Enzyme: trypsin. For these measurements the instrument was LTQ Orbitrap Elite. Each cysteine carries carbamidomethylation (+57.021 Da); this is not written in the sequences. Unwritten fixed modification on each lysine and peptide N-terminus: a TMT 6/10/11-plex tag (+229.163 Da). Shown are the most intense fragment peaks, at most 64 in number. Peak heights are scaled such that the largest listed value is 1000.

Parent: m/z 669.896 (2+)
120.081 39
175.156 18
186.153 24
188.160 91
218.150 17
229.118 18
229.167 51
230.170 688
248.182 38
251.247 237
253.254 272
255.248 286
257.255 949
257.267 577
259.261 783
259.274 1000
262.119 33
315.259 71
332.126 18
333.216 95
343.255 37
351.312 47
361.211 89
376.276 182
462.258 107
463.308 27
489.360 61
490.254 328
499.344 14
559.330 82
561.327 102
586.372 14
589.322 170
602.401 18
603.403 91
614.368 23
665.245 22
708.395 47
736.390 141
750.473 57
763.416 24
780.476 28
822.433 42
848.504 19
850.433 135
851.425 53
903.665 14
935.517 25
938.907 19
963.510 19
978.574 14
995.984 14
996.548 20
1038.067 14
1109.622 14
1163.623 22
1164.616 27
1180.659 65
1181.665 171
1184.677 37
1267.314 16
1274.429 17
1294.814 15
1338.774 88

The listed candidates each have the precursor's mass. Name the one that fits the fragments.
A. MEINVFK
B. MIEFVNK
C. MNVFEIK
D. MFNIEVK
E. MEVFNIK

E, i.e. MEVFNIK.

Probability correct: 0.99
Ion assignments: 120.081 = immonium F | 230.170 = intact tag | 333.216 = a1 | 361.211 = b1 | 376.276 = y1 | 462.258 = a2 | 489.360 = y2 | 490.254 = b2 | 561.327 = a3 | 586.372 = y3-NH3 | 589.322 = b3 | 603.403 = y3 | 708.395 = a4 | 736.390 = b4 | 750.473 = y4 | 822.433 = a5 | 850.433 = b5 | 935.517 = a6 | 963.510 = b6 | 978.574 = y6